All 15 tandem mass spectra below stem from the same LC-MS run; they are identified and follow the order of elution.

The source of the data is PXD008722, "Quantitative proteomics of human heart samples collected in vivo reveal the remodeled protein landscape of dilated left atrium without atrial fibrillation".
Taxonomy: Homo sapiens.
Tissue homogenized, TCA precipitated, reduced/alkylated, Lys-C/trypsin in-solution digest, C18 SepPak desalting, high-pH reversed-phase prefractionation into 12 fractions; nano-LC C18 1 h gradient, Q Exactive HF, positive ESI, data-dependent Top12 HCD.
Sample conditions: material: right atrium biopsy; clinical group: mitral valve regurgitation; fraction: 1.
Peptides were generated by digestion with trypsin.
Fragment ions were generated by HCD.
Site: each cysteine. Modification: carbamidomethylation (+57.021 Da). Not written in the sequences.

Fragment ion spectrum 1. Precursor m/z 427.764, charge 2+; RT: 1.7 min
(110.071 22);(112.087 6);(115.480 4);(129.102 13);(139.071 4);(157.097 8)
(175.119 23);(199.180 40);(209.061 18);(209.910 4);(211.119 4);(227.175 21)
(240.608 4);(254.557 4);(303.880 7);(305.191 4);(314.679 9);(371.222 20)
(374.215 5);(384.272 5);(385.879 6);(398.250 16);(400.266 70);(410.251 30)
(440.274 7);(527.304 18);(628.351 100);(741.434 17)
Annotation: y1 at 175.119, y3 at 440.274, y4 at 527.304, y5 at 628.351, y5^2 at 314.679, y6 at 741.434, y6^2 at 371.222, b2 at 227.175, a2 at 199.180, immonium H at 110.071, immonium R-NH3 at 112.087
Potential peptides:
- LLTSHKR (98%)
Elemental formula: C37H67N13O10 | Cleavages seen: 5 of 6 | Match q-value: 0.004 | Protein: H/ACA ribonucleoprotein complex subunit DKC1 (DKC1, O60832) | Taxon: Homo sapiens | Order not shown by the fragments: H5-K6

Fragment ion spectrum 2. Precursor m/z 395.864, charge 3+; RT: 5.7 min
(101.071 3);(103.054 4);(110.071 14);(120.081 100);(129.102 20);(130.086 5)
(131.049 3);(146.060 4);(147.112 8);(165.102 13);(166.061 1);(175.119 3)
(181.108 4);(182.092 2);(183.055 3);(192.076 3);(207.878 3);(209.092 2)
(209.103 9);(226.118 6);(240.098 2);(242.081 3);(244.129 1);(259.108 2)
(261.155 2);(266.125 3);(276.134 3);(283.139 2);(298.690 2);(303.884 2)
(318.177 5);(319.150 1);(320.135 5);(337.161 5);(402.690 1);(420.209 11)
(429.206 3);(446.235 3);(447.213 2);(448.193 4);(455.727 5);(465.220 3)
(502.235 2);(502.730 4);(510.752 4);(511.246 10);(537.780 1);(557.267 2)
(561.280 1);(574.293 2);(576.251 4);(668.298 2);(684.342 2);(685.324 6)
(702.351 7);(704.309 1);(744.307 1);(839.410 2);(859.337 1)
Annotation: y1 at 147.112, y2 at 261.155, y3 at 318.177, y4 at 446.235, y5 at 574.293, y6 at 702.351, y7 at 839.410, y7^2 at 420.209, y8^2 at 455.727, b2 at 276.134, y1-H2O at 129.102, y1-NH3 at 130.086, y2-NH3 at 244.129, y4-NH3 at 429.206, y5-NH3 at 557.267, y6-NH3 at 685.324, y8-NH3^2 at 447.213, y9-NH3^2 at 511.246, b2-NH3 at 259.108, internal AH-CO at 181.108, internal AH at 209.103, internal HQ at 266.125, internal QAH at 337.161, internal QAHQ at 465.220, immonium Q at 101.071, immonium H at 110.071, immonium F at 120.081
Potential peptides:
- FQAHQQQGNK (99%)
Elemental formula: C50H76N18O16 | Cleavages seen: 8 of 9 | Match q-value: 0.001 | Protein: Guanine nucleotide-exchange factor SEC12 (PREB, Q9HCU5) | Taxon: Homo sapiens | Order not shown by the fragments: F1-Q2

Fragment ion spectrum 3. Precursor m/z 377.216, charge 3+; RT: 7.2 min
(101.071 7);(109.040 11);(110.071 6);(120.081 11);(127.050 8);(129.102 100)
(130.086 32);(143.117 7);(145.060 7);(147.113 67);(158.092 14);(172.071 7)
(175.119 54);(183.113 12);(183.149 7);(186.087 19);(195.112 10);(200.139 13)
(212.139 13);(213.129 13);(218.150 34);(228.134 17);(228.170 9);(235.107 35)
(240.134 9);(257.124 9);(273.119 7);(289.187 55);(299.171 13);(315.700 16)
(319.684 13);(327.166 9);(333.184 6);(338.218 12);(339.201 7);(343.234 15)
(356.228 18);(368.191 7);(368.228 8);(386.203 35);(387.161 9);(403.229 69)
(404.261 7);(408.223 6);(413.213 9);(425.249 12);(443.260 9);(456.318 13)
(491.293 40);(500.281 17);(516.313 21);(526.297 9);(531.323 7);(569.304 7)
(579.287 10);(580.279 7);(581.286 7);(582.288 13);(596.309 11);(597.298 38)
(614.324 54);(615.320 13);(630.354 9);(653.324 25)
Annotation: y1 at 147.113, y2 at 218.150, y3 at 289.187, y4 at 403.229, y5 at 516.313, y6 at 630.354, b2 at 228.170, b3 at 356.228, b4 at 443.260, b5 at 500.281, b6 at 614.324, y1-H2O at 129.102, y1-NH3 at 130.086, y2-H2O at 200.139, y4-NH3 at 386.203, b3-H2O at 338.218, b3-NH3 at 339.201, b4-H2O at 425.249, b4-H2O^2 at 213.129, b6-H2O at 596.309, b6-NH3 at 597.298, internal SG-H2O at 127.050, internal SG at 145.060, internal NA-CO at 158.092, internal GN at 172.071, internal NA at 186.087, internal VQ at 228.134, internal NAA at 257.124, internal QSG at 273.119, internal INA at 299.171, internal QSGN at 387.161, internal NINA at 413.213, immonium Q at 101.071
Potential peptides:
- KVQSGNINAAK (99%)
Elemental formula: C47H84N16O16 | Cleavages seen: 9 of 10 | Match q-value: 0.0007 | Protein: T-complex protein 1 subunit gamma (CCT3, P49368) | Taxon: Homo sapiens | Order not shown by the fragments: K1-V2

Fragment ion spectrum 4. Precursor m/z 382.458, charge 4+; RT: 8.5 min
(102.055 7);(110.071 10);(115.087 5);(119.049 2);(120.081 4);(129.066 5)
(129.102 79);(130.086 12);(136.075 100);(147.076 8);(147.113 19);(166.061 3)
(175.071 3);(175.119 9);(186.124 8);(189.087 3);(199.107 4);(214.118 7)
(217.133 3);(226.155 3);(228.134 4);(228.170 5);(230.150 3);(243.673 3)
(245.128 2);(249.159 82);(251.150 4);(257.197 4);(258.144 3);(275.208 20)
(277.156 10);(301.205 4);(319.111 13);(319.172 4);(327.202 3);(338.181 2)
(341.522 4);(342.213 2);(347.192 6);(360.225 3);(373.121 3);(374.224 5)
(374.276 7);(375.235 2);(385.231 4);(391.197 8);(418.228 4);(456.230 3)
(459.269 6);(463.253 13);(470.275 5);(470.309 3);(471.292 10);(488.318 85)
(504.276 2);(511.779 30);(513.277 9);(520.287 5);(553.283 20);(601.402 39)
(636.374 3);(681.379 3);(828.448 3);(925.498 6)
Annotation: y1 at 175.119, y3 at 319.172, y4 at 456.230, y5 at 553.283, y6 at 681.379, y7 at 828.448, y8 at 925.498, y8^2 at 463.253, y9^2 at 511.779, y9^3 at 341.522, b2 at 175.071, a2 at 147.076, immonium H at 110.071, immonium F at 120.081
Potential peptides:
- SSTTKPPFKPHGSR (99%)
Elemental formula: C67H107N21O20 | Cleavages seen: 9 of 13 | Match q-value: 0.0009 | Protein: Histidine-rich glycoprotein (HRG, P04196) | Taxon: Homo sapiens | Order not shown by the fragments: T3-K5, G12-S13

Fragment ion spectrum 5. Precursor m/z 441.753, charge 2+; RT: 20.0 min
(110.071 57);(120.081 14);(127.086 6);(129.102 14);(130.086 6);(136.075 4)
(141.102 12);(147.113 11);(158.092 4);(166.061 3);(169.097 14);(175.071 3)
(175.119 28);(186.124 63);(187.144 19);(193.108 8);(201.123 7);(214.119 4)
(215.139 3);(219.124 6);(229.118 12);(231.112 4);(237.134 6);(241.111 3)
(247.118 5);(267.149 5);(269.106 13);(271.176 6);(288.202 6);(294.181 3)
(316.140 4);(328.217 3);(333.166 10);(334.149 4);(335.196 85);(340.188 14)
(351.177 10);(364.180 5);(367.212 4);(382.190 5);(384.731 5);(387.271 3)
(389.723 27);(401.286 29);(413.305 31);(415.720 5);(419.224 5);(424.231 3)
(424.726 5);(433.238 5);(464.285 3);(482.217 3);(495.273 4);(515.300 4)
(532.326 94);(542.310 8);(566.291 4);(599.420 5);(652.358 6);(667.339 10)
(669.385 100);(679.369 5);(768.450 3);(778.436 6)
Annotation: y1 at 175.119, y2 at 288.202, y3 at 401.286, y4 at 532.326, y5 at 669.385, y5^2 at 335.196, y6 at 768.450, y6^2 at 384.731, b2 at 214.119, b3 at 351.177, b4 at 482.217, y1-NH3 at 158.092, y2-NH3 at 271.176, y4-NH3 at 515.300, y5-NH3 at 652.358, b3-H2O at 333.166, b3-NH3 at 334.149, a2 at 186.124, precursor-NH3^2 at 433.238, internal VH at 237.134, internal HM-CO at 241.111, internal HM at 269.106, internal HML at 382.190, internal HMLL at 495.273, immonium H at 110.071
Potential peptides:
- NVHMLLR (99%)
Elemental formula: C38H67N13O9S | Cleavages seen: 6 of 6 | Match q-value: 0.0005 | Protein: Trafficking protein particle complex subunit 10 (TRAPPC10, P48553) | Taxon: Homo sapiens | Order not shown by the fragments: none

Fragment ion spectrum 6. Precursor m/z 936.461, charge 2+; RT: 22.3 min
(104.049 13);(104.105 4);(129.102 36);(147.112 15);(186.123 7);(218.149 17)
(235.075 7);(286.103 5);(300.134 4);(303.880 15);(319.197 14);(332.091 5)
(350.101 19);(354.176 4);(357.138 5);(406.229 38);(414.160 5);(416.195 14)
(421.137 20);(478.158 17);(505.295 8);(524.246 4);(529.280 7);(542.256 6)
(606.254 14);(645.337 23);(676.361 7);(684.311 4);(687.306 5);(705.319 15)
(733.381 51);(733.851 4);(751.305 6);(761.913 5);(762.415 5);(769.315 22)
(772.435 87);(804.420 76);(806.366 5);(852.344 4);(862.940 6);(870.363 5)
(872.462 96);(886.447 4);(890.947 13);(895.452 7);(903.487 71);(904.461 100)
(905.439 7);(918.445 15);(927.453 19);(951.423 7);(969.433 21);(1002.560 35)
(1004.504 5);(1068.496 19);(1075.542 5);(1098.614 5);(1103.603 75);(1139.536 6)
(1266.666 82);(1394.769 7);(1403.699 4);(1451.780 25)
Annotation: y1 at 147.112, y2 at 218.149, y3 at 319.197, y4 at 406.229, y5 at 505.295, y7 at 676.361, y8 at 733.381, y9 at 804.420, y10 at 903.487, y11 at 1002.560, y12 at 1103.603, y13 at 1266.666, y14 at 1394.769, y15 at 1451.780, y16^2 at 761.913, y18^2 at 862.940, b2 at 235.075, b3 at 350.101, b4 at 421.137, b5 at 478.158, b6 at 606.254, b7 at 769.315, b8 at 870.363, b9 at 969.433, b10 at 1068.496, b11 at 1139.536, b14^2 at 684.311, b15^2 at 733.851, y1-H2O at 129.102, b3-CH4SO at 286.103, b3-H2O at 332.091, b4-CH4SO at 357.138, b5-CH4SO at 414.160, b6-CH4SO at 542.256, b7-CH4SO at 705.319, b7-H2O at 751.305, b8-CH4SO at 806.366, b9-CH4SO at 905.439, b9-H2O at 951.423, b10-CH4SO at 1004.504, b11-CH4SO at 1075.542, precursor-CH4SO^2 at 904.461, precursor-H2O^2 at 927.453, internal GK at 186.123, y16^2 M+1 at 762.415
Potential peptides:
- M(ox)SDAGKYTVVAGGNVSTAK (99%)
Elemental formula: C78H130N22O29S | Cleavages seen: 17 of 18 | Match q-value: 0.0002 | Protein: Titin (TTN, Q8WZ42) | Taxon: Homo sapiens | Order not shown by the fragments: G13-N14

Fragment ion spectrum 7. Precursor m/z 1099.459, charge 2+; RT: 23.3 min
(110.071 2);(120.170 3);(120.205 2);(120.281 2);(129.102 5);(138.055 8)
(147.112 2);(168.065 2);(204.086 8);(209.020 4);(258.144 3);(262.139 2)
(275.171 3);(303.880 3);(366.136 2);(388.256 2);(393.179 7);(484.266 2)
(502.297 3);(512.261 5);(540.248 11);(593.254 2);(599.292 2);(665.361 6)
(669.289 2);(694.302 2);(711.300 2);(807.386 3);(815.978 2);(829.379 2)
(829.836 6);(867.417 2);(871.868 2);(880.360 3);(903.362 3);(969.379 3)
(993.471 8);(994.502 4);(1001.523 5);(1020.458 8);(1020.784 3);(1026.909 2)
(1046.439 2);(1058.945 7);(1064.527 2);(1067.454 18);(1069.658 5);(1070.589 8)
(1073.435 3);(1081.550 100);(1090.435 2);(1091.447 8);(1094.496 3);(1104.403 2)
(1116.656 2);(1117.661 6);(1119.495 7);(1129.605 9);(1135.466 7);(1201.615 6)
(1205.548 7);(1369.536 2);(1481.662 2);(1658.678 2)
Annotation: y1 at 147.112, y2 at 262.139, y3 at 393.179, y4 at 540.248, y5 at 669.289, y8 at 1104.403, y10 at 1369.536, y15^2 at 969.379, b4 at 512.261, b5 at 599.292, b7 at 829.379, b9 at 1094.496, b13 at 1658.678, b13^2 at 829.836, b14^2 at 903.362, y1-H2O at 129.102, a4 at 484.266, precursor-CH4SO^2 at 1067.454, immonium H at 110.071
Potential peptides:
- FLNHSTEHQCM(ox)QEFMDK (99%)
Elemental formula: C92H136N26O31S3 | Cleavages seen: 10 of 16 | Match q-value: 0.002 | Protein: Histamine N-methyltransferase (HNMT, P50135) | Taxon: Homo sapiens | Order not shown by the fragments: F1-L2, N3-H4, T6-E7, H8-Q9, C10-Q12

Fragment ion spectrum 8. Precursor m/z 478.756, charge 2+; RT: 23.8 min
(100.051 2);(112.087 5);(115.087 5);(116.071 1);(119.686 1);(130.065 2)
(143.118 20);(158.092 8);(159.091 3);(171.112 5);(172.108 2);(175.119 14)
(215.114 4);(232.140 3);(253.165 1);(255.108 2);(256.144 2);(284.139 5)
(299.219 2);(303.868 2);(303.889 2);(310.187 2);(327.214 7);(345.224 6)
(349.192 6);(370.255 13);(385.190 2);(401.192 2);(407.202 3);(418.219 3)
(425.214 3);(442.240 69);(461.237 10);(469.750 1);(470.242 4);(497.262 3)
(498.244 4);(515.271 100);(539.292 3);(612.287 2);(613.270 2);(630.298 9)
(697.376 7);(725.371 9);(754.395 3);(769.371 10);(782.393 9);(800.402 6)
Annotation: y1 at 175.119, y2 at 232.140, y3 at 418.219, y4 at 515.271, y5 at 630.298, b2 at 171.112, b3 at 327.214, b4 at 442.240, b5 at 539.292, b6 at 725.371, b7 at 782.393, y1-NH3 at 158.092, y2-NH3 at 215.114, y3-NH3 at 401.192, y4-H2O at 497.262, y4-NH3 at 498.244, y5-H2O at 612.287, y5-NH3 at 613.270, y6-NH3 at 769.371, y6-NH3^2 at 385.190, b3-NH3 at 310.187, b4-NH3 at 425.214, a2 at 143.118, a3 at 299.219, a6 at 697.376, a7 at 754.395, precursor-H2O^2 at 469.750, precursor-NH3^2 at 470.242, internal PW-CO at 256.144, internal PW at 284.139, immonium R-NH3 at 112.087, immonium W at 159.091
Potential peptides:
- GLRDPWGR (99%)
Elemental formula: C42H65N15O11 | Cleavages seen: 6 of 7 | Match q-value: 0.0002 | Protein: NADH dehydrogenase [ubiquinone] 1 beta subcomplex subunit 3 (NDUFB3, O43676) | Taxon: Homo sapiens | Order not shown by the fragments: G1-L2

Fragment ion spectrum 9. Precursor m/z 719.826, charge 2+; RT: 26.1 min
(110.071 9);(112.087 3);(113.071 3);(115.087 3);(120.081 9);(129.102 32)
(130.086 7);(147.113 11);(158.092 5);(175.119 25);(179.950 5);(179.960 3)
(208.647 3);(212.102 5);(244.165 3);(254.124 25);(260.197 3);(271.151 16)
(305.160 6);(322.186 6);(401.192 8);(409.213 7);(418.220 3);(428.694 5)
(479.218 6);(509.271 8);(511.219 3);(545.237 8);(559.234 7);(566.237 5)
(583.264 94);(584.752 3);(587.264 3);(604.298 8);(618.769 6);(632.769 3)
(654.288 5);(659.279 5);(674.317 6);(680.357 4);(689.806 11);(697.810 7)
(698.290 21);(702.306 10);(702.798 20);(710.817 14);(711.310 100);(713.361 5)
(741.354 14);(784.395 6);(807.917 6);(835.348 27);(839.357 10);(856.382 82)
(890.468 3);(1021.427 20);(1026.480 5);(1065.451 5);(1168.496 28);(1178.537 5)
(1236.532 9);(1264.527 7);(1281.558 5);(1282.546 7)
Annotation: y1 at 175.119, y2 at 322.186, y4 at 583.264, y5 at 698.290, y6 at 835.348, y7 at 1021.427, y7^2 at 511.219, y8 at 1168.496, y8^2 at 584.752, b2 at 271.151, b3 at 418.220, b4 at 604.298, b5 at 741.354, b6 at 856.382, b6^2 at 428.694, b7^2 at 479.218, b8^2 at 559.234, b9 at 1264.527, b9^2 at 632.769, y1-NH3 at 158.092, y2-NH3 at 305.160, y4-NH3 at 566.237, y9-NH3^2 at 654.288, b2-NH3 at 254.124, b3-NH3 at 401.192, b6-NH3 at 839.357, a5 at 713.361, a9 at 1236.532, precursor-H2O^2 at 710.817, precursor-NH3^2 at 711.310, immonium H at 110.071, immonium R-NH3 at 112.087, immonium F at 120.081
Potential peptides:
- NRFWHDTCFR (99%)
Elemental formula: C64H87N21O16S | Cleavages seen: 8 of 9 | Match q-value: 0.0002 | Protein: Four and a half LIM domains protein 1 (FHL1, Q13642) | Taxon: Homo sapiens | Order not shown by the fragments: N1-R2

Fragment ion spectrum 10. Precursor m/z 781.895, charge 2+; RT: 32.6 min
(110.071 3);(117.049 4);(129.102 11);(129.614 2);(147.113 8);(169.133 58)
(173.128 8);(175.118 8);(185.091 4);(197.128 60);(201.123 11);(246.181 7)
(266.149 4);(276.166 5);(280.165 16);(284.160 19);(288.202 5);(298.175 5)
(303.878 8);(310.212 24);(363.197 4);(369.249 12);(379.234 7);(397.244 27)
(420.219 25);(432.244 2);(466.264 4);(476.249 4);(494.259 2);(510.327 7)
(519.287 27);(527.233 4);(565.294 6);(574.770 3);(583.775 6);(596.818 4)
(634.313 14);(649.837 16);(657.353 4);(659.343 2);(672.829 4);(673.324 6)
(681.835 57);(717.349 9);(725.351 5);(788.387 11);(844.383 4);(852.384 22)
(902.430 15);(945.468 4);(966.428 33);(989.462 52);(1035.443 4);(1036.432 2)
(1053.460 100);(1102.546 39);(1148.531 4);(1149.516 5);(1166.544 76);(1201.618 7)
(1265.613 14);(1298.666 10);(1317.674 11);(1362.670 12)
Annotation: y1 at 175.118, y2 at 276.166, y3 at 363.197, y4 at 420.219, y5 at 519.287, y6 at 634.313, y8 at 852.384, y9 at 966.428, y10 at 1053.460, y10^2 at 527.233, y11 at 1166.544, y11^2 at 583.775, y12 at 1265.613, y13 at 1362.670, y13^2 at 681.835, y14^2 at 725.351, b2 at 201.123, b3 at 298.175, b4 at 397.244, b5 at 510.327, y7-CH4SO at 717.349, y8-CH4SO at 788.387, y9-CH4SO at 902.430, y10-CH4SO at 989.462, y10-H2O at 1035.443, y10-NH3 at 1036.432, y11-CH4SO at 1102.546, y11-H2O at 1148.531, y11-NH3 at 1149.516, y11-H2O^2 at 574.770, y12-CH4SO at 1201.618, y13-CH4SO at 1298.666, y13-CH4SO^2 at 649.837, y13-H2O^2 at 672.829, y13-NH3^2 at 673.324, b3-H2O at 280.165, b4-H2O at 379.234, a2 at 173.128, a4 at 369.249, internal PV-CO at 169.133, internal SP at 185.091, internal PV at 197.128, internal SPV-H2O at 266.149, internal SPV at 284.160, internal PVL at 310.212
Potential peptides:
- ISPVLSNAM(ox)DVGSTR (99%)
Elemental formula: C64H111N19O24S | Cleavages seen: 13 of 14 | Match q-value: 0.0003 | Protein: Coiled-coil domain-containing protein 141 (CCDC141, Q6ZP82) | Taxon: Homo sapiens | Order not shown by the fragments: A8-M9

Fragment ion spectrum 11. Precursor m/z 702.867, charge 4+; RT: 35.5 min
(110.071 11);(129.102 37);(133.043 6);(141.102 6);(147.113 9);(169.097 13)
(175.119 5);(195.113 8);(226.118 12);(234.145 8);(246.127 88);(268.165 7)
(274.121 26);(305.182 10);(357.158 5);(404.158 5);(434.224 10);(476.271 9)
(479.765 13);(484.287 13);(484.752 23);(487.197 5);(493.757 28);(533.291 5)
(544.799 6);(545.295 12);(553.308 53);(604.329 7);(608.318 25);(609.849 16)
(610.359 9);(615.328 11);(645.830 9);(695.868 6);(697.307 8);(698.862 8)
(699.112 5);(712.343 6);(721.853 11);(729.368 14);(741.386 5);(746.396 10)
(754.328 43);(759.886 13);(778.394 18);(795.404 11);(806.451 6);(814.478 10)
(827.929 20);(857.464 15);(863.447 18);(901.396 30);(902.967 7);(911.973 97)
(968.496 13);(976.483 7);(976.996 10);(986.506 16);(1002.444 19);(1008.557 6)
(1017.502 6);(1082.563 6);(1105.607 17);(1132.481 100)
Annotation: y1 at 147.113, y2 at 234.145, y3 at 305.182, y4 at 434.224, y5 at 533.291, y6 at 604.329, y7 at 741.386, y9 at 1017.502, y13^2 at 721.853, y14^2 at 778.394, y15^2 at 827.929, y16^2 at 863.447, y17^2 at 911.973, y17^3 at 608.318, b5 at 484.287, b6 at 615.328, b7 at 729.368, b8 at 857.464, b9 at 986.506, b9^2 at 493.757, y1-H2O at 129.102, y17-H2O^2 at 902.967, b2-NH3 at 169.097, b7-NH3 at 712.343, b9-H2O at 968.496, b9-H2O^2 at 484.752, internal PAV at 268.165, immonium H at 110.071
Potential peptides:
- KGQGIMNKEPAVIGRPDFEHAVEASK (99%)
Elemental formula: C122H198N36O38S | Cleavages seen: 17 of 25 | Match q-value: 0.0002 | Protein: Nebulette (NEBL, O76041) | Taxon: Homo sapiens | Order not shown by the fragments: K1-I5, G14-D17, F18-E19

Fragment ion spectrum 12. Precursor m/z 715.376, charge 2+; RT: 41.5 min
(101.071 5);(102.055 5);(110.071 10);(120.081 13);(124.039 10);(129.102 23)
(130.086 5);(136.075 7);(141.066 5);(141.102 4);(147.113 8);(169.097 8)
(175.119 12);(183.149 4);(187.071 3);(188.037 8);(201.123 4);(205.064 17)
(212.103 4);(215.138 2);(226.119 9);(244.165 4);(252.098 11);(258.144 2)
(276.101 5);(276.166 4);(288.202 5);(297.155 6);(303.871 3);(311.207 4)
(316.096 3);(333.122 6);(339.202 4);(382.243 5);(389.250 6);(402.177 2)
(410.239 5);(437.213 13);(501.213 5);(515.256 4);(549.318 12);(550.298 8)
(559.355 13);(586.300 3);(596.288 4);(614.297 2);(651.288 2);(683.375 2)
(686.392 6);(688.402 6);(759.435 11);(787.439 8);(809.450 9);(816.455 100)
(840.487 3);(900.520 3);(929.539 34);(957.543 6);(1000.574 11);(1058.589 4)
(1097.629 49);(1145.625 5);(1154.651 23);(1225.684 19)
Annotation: y1 at 175.119, y2 at 276.166, y3 at 389.250, y5 at 559.355, y6 at 688.402, y7 at 759.435, y8 at 816.455, y9 at 929.539, y10 at 1000.574, y11 at 1097.629, y11^2 at 549.318, y12 at 1154.651, y13 at 1225.684, b2 at 205.064, b3 at 276.101, b4 at 333.122, b6 at 501.213, b7 at 614.297, b2-CH4SO at 141.066, b3-CH4SO at 212.103, b6-CH4SO at 437.213, b7-CH4SO at 550.298, b7-H2O at 596.288, a7 at 586.300, precursor-CH4SO^2 at 683.375, internal PA-CO at 141.102, internal PA at 169.097, internal EG at 187.071, internal LT at 215.138, internal AGP at 226.119, internal AGPA at 297.155, internal GPAI at 339.202, internal PAIGA at 410.239, immonium E at 102.055
Potential peptides:
- GM(ox)AGPAIGAEGILTR (99%)
Elemental formula: C60H104N18O20S | Cleavages seen: 12 of 14 | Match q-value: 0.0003 | Protein: Nebulin-related-anchoring protein (NRAP, Q86VF7) | Taxon: Homo sapiens | Order not shown by the fragments: G1-M2, G11-I12

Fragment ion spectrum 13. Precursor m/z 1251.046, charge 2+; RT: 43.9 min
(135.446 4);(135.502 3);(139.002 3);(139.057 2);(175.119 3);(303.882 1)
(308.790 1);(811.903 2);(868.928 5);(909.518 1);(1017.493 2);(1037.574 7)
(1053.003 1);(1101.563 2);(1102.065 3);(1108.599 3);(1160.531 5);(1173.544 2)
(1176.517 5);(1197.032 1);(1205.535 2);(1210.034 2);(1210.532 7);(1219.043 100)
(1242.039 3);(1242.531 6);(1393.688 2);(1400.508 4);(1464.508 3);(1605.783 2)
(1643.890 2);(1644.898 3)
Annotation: y1 at 175.119, y7 at 909.518, y8 at 1037.574, y13^2 at 811.903, y14^2 at 868.928, y17^2 at 1017.493, b12 at 1464.508, y13-NH3 at 1605.783, b12-CH4SO at 1400.508, precursor-CH4SO^2 at 1219.043, precursor-H2O^2 at 1242.039, precursor-NH3^2 at 1242.531
Potential peptides:
- CM(ox)CPAENPGCRDQPFTILYR (90%)
Elemental formula: C104H161N31O33S4 | Cleavages seen: 6 of 19 | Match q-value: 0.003 | Protein: Fibulin-5 (FBLN5, Q9UBX5) | Taxon: Homo sapiens | Order not shown by the fragments: C1-C3, P4-E6, P8-D12, P14-Y19

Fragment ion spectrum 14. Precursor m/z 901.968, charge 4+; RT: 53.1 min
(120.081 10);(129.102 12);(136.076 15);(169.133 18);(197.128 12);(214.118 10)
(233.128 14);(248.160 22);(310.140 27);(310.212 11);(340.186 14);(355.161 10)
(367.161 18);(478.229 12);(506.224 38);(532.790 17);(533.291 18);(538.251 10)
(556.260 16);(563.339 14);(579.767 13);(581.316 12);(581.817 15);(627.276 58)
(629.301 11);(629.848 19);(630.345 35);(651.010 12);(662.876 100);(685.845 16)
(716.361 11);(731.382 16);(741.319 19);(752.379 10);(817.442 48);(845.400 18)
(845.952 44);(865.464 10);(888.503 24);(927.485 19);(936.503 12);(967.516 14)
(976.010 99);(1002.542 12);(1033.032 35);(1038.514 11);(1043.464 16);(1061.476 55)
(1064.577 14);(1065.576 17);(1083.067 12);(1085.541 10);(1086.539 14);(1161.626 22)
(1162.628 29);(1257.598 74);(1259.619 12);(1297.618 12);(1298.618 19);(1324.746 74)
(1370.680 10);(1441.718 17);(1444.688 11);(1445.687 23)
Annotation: y2 at 248.160, y5 at 563.339, y8 at 888.503, y9 at 1002.542, y12 at 1324.746, y12^2 at 662.876, y15^2 at 817.442, y16^2 at 845.952, y17^2 at 927.485, y18^2 at 976.010, y18^3 at 651.010, y19^2 at 1033.032, b5 at 506.224, b7 at 716.361, b8 at 845.400, b10 at 1061.476, b12 at 1257.598, b13 at 1370.680, b14 at 1441.718, y1-H2O at 129.102, b10-H2O at 1043.464, a5 at 478.229, internal PV-CO at 169.133, internal PV at 197.128, internal VN at 214.118, internal PPD at 310.140, internal PVL at 310.212, internal EPL at 340.186, internal GPPD at 367.161, internal PLESE at 556.260, internal PYGPPD at 627.276, immonium Y at 136.076
Potential peptides:
- YGVGEPLESEPVLAVNPYGPPDPPKNPEVTTITK (99%)
Elemental formula: C164H254N38O53 | Cleavages seen: 17 of 33 | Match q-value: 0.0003 | Protein: Titin (TTN, Q8WZ42) | Taxon: Homo sapiens | Order not shown by the fragments: Y1-E5, P6-L7, S9-E10, P11-V12, P20-D22, P23-K25, P27-V29, T30-I32, T33-K34
Another precursor seems to contribute: VREAFQPQEPDFPPPPPDLEQLR/3 at m/z 901.46, with b6 at 731.382, y8 at 967.516, y9 at 1064.577, b9 at 1085.541, y10 at 1161.626, b11 at 1297.618, b12 at 1444.688

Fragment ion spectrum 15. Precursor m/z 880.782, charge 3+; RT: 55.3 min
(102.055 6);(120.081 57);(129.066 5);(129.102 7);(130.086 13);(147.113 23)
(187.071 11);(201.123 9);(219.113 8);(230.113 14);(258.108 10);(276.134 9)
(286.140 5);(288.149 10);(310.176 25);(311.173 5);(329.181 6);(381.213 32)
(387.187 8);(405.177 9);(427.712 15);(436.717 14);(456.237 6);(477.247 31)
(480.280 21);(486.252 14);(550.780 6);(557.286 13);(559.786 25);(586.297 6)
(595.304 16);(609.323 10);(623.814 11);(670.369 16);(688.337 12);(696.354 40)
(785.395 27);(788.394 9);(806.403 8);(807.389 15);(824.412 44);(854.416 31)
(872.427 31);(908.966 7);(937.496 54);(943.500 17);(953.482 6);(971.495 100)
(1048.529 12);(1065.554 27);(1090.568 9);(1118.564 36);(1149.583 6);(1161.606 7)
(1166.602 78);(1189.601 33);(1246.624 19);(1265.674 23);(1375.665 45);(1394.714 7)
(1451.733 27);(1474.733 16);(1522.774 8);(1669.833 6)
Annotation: y1 at 147.113, y2 at 310.176, y3 at 381.213, y4 at 480.280, y5 at 609.323, y6 at 696.354, y7 at 824.412, y8 at 937.496, y9 at 1065.554, y10 at 1166.602, y11 at 1265.674, y12 at 1394.714, y13 at 1451.733, y14 at 1522.774, y15 at 1669.833, b2 at 288.149, b4 at 456.237, b5 at 557.286, b6 at 670.369, b7 at 785.395, b8 at 872.427, b8^2 at 436.717, b9 at 971.495, b9^2 at 486.252, b10 at 1118.564, b10^2 at 559.786, b11 at 1189.601, b11^2 at 595.304, b12 at 1246.624, b12^2 at 623.814, b13 at 1375.665, b13^2 at 688.337, b14 at 1474.733, b15^2 at 788.394, b17^2 at 908.966, y1-H2O at 129.102, y1-NH3 at 130.086, y7-H2O at 806.403, y7-NH3 at 807.389, y9-NH3 at 1048.529, y10-NH3 at 1149.583, b8-H2O at 854.416, b8-H2O^2 at 427.712, b9-H2O at 953.482, b9-H2O^2 at 477.247, b10-H2O^2 at 550.780, b11-H2O^2 at 586.297, a9 at 943.500, a10 at 1090.568, a11 at 1161.606, internal AG at 129.066, internal GE at 187.071, internal VT at 201.123, internal FA at 219.113, internal TQ at 230.113, internal AGE at 258.108, internal FAG at 276.134, internal GEV at 286.140, internal VTQ-H2O at 311.173, internal VTQ at 329.181, internal GEVT at 387.187, internal FAGE at 405.177, immonium E at 102.055, immonium F at 120.081
Potential peptides:
- RMPATIDSVFAGEVTQLQSEVAYK (99%)
Elemental formula: C116H186N30O38S | Cleavages seen: 21 of 23 | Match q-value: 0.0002 | Protein: Nebulette (NEBL, O76041) | Taxon: Homo sapiens | Order not shown by the fragments: R1-M2, P3-A4